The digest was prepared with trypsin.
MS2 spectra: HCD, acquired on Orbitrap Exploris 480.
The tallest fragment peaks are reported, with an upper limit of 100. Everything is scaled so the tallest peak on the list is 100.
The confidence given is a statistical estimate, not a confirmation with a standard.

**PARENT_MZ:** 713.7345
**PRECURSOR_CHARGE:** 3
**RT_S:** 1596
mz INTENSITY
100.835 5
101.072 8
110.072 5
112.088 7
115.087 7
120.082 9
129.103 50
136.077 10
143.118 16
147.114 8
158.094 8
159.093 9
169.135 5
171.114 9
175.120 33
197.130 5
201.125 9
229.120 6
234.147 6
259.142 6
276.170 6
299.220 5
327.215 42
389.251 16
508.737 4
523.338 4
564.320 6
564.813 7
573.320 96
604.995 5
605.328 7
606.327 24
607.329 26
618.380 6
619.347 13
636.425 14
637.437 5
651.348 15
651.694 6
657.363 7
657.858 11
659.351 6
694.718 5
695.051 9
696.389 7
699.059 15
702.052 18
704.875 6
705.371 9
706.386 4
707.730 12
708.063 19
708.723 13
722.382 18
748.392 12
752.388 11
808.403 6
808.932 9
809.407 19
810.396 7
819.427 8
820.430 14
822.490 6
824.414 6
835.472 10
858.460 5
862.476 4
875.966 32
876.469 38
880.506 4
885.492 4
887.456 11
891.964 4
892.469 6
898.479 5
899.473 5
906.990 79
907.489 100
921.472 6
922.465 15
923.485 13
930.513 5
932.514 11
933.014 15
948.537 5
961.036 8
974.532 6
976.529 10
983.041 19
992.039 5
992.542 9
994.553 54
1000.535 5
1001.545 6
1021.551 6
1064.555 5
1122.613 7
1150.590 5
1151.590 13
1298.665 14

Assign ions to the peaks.
ion	m/z
y15++ 13C	907.489
y9++	573.320
y15++	906.990
b9+	994.553
b3+	327.215
b15++ 13C	876.469
y1+	175.120
b15++	875.966
precursor-NH3+++	708.063
b17++	983.041
a2+	143.118
y3+	389.251
b16++ 13C	933.014
b6+	636.425
y5+	619.347
precursor-H2O+++	707.730
y6+	748.392
y12++	752.388
y7-NH3+	887.456
b16++	932.514
b9-H2O+	976.529
y13++	808.932
b2+	171.114
Imm-W	159.093
y1-NH3+	158.094
Imm-Q	101.072
y15+++ 13C	605.328
b10+	1122.613
Imm-R-NH3	112.088
y9-NH3++	564.813
y2-NH3+	259.142
y9-H2O++	564.320
y11++	659.351
y2+	276.170
y8-NH3+ 13C	1001.545
b17-NH3++	974.532
b7+	822.490
int(PV)	197.130
a3+	299.220
y8-NH3+	1000.535
y15+++	604.995
int(PV-CO)	169.135
y15-NH3++	898.479
y14++	858.460
b5+	523.338

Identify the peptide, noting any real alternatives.
GIRPVLWGDQLRETELTR
Est. probability: 0.99